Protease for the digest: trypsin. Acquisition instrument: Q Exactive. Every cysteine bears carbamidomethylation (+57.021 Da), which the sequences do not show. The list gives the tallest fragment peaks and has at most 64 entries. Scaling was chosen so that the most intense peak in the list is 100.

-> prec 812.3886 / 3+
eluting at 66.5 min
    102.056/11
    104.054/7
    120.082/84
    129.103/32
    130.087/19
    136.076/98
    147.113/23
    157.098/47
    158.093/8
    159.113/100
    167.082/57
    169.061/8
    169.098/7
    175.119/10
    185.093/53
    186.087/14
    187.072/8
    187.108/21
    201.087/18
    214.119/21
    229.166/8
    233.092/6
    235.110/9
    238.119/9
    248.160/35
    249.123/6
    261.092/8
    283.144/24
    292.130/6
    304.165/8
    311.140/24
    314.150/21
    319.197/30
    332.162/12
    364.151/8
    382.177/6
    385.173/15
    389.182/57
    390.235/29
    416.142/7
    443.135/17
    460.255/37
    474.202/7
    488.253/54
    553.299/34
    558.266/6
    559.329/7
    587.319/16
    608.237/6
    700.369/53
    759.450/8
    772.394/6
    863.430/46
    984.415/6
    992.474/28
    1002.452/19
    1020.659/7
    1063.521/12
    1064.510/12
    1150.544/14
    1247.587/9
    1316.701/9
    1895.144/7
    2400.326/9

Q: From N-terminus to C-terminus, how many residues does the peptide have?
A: 23 residues.

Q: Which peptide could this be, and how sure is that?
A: SVPSFGVVNADDPSAEYFYAATK, probability 99%

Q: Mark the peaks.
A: 159.113 is a2, 136.076 is immonium Y, 120.082 is immonium F, 167.082 is internal PS-H2O, 389.182 is internal PSFG, 488.253 is internal PSFGV, 185.093 is internal PS, 700.369 is y6, 157.098 is internal GV, 863.430 is y7, 248.160 is y2, 553.299 is y5, 129.103 is y1-H2O, 319.197 is y3, 390.235 is y4, 992.474 is y8, 311.140 is internal YF, 283.144 is internal YF-CO, 147.113 is y1, 187.108 is b2, 314.150 is internal PSF-H2O, 214.119 is internal VN, 130.087 is y1-NH3, 201.087 is internal AE, 587.319 is internal PSFGVV, 385.173 is internal PSAE, 1150.544 is y10, 186.087 is internal NA, 332.162 is internal PSF, 102.056 is immonium E, 1247.587 is y11, 235.110 is internal SF, 187.072 is internal AD, 158.093 is internal NA-CO, 304.165 is internal FGV, 364.151 is internal AEY, 169.098 is b2-H2O, 416.142 is internal NADD, 474.202 is internal YFY, 292.130 is internal SFG, 382.177 is internal FYA

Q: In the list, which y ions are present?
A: y1, y2, y3, y4, y5, y6, y7, y8, y10 and y11.

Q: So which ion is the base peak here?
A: m/z 159.113, ion a2, the first 2 residues (SV), charge 1+, minus CO.